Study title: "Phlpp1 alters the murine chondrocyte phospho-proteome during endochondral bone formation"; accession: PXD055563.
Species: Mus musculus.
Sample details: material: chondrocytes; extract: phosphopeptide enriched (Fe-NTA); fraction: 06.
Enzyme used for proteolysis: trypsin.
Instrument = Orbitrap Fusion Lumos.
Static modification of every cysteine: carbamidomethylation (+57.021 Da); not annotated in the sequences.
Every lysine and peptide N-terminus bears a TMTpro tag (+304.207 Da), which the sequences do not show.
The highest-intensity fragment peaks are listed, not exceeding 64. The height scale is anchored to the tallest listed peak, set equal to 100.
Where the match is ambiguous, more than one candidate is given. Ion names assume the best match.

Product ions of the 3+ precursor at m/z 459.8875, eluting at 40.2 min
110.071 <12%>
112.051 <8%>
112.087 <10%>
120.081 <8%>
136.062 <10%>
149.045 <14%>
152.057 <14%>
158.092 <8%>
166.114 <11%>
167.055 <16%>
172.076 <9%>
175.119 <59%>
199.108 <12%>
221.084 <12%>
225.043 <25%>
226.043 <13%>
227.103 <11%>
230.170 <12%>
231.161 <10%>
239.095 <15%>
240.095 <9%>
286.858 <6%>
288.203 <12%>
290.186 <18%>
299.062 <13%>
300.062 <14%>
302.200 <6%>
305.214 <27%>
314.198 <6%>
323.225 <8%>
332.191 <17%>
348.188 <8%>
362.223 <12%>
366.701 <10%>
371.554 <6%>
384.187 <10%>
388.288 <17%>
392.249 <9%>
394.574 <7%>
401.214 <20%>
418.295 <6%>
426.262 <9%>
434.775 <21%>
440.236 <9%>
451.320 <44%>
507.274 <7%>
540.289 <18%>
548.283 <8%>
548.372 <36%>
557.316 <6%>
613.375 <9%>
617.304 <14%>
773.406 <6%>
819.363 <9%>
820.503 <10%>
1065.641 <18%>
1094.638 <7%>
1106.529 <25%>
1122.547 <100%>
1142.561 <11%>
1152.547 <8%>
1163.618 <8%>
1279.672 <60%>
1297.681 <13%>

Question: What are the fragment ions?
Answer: 175.119 is y1, 305.214 is whole tag, 401.214 is y3, 332.191 is b3++, 617.304 is y5-H3PO4, 231.161 is b1++, 384.187 is y3-NH3, 366.701 is b4-H3PO4++, 112.087 is imm R-NH3, 440.236 is b5-H3PO4++, 819.363 is y7-H3PO4, 548.283 is y4, 120.081 is imm F, 158.092 is y1-NH3

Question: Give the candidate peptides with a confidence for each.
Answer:
* RSDS[+79.9663]FPER [0.99]

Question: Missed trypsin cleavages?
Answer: Cleavage did not occur after R1; the total is 1.

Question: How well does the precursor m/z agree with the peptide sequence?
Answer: The calculated m/z equals 459.8876; accordingly, the error equals -0.3 ppm.